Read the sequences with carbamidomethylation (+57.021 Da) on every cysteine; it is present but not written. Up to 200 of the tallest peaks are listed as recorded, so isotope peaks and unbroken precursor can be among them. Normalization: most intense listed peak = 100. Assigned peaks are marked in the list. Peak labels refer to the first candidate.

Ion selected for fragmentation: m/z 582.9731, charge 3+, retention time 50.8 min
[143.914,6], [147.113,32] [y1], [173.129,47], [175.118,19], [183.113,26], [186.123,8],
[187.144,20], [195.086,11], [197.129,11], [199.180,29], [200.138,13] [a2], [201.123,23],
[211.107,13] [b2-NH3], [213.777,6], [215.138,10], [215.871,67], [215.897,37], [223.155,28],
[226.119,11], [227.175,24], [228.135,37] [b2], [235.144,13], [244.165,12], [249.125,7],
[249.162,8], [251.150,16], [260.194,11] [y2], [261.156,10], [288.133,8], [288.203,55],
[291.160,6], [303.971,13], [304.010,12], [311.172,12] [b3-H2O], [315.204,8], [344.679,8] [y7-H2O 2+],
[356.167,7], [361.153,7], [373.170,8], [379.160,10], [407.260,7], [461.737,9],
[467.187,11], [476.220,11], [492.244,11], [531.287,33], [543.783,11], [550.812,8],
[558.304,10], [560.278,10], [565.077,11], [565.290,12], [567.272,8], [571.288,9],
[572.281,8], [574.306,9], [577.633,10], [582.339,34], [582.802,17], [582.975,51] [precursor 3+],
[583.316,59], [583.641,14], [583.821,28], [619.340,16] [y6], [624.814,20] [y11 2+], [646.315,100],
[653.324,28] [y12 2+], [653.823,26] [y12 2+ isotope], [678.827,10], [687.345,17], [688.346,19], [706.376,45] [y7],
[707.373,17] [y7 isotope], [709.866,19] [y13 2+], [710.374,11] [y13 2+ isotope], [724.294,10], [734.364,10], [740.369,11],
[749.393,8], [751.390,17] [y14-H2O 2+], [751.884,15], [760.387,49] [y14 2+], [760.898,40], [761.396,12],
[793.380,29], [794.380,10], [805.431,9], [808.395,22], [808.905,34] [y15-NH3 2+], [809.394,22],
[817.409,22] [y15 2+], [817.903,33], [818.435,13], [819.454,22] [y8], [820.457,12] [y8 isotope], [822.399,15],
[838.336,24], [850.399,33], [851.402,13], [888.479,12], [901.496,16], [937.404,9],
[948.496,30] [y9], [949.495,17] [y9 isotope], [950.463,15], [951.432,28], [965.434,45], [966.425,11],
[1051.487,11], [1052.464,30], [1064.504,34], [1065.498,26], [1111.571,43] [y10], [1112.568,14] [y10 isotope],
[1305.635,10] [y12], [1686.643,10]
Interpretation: LNTIGHYEISNGSTIK
Estimated confidence: 0.99
Next best: none found
PTMs: none | Precursor error: +1.5 ppm | Explained intensity: 28% | Bonds covered: 12 of 15 | Protein: Plexin-C1 (PLXNC1, A0A3Q1LTZ7) | Protein's organism: Bos taurus | Residues the ladder does not order: N11-T14

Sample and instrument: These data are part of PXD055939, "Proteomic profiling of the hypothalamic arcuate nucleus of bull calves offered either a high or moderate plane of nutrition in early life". In terms of species, the sample is from Bos taurus. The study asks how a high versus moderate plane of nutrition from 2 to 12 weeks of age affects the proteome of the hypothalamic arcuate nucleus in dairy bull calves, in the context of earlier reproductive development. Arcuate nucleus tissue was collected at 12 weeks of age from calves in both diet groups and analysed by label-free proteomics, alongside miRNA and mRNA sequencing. Recorded for this sample: material: hypothalamic arcuate nucleus. Proteins were digested with trypsin. Mass spectrometer: Q Exactive HF. Fragmentation method: HCD.